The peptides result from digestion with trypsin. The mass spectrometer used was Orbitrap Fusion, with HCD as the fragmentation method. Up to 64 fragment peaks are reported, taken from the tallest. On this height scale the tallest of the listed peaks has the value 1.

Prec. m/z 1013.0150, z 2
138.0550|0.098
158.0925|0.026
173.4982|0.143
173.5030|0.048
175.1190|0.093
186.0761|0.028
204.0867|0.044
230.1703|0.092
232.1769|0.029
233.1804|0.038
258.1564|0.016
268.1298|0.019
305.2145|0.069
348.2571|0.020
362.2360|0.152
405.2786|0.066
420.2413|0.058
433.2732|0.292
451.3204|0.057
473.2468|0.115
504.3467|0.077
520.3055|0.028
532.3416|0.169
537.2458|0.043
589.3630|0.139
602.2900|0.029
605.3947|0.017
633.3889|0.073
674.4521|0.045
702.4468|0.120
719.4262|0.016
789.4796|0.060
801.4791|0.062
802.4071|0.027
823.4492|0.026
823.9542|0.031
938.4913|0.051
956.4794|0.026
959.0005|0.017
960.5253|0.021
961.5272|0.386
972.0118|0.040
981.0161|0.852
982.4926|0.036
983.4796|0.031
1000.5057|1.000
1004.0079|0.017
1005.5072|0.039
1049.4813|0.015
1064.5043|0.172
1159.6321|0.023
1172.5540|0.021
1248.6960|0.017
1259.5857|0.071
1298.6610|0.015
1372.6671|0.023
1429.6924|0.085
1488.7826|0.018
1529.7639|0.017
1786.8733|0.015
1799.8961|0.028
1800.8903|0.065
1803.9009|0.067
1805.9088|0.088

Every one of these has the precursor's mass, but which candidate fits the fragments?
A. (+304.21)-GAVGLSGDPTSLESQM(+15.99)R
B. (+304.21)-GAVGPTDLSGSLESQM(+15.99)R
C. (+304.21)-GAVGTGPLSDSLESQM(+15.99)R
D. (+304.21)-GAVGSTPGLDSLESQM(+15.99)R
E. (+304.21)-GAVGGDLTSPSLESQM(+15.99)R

Pick A, (+304.21)-GAVGLSGDPTSLESQM(+15.99)R. Per candidate, the matched b and y ions number 12 for A, 8 for B, 8 for C, 8 for D and 8 for E.

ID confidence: confident, 99%
Fragment ions: 175.1190 (y1 +R) | 537.2458 (y4 +SQM(+15.99)) | 1064.5043 (y9) | 362.2360 (b1 +(+304.21)-G) | 433.2732 (b2 +A) | 532.3416 (b3 +V) | 589.3630 (b4 +G) | 702.4468 (b5 +L) | 789.4796 (b6 +S) | 961.5272 (b8 +GD) | 1159.6321 (b10 +PT) | 1488.7826 (b13 +SLE) | 158.0925 (y1-NH3) | 258.1564 (y2-CH4SO) | 473.2468 (y4-CH4SO) | 602.2900 (y5-CH4SO) | 802.4071 (y7-CH4SO) | 1000.5057 (y9-CH4SO) | 1172.5540 (y11-CH4SO) | 1259.5857 (y12-CH4SO) | 1372.6671 (y13-CH4SO) | 1429.6924 (y14-CH4SO) | 405.2786 (a2) | 504.3467 (a3) | 674.4521 (a5) | 981.0161 (p-CH4SO^2+) | 1004.0079 (p-H2O^2+) | 305.2145 (whole tag)